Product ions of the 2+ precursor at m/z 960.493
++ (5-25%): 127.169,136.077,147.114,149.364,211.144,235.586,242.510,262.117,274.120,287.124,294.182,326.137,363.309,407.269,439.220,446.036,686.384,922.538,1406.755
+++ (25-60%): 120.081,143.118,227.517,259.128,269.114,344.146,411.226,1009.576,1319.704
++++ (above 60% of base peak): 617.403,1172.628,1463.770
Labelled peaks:
ion	m/z
y1	147.114
y2	294.182
y3	407.269
y5	617.403
y8	922.538
y9	1009.576
y10	1172.628
y11	1319.704
y12	1406.755
y13	1463.770
b2	287.124
b3	344.146
b2-18	269.114
b3-18	326.137
b4-18	439.220
a2	259.128
internal PI	211.144
immonium F	120.081
immonium Y	136.077
What it could be:
* E[Methyl]E[Methyl]GIGSFYSGFTPILFK, 90%
Molecular formula: C93H134N18O26; Bond coverage: 12 of 16; Measured neutral mass: 1918.971 Da

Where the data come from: The sample derives from Saccharomyces cerevisiae. Proteins were digested with trypsin. MS/MS acquired on Orbitrap Exploris 480.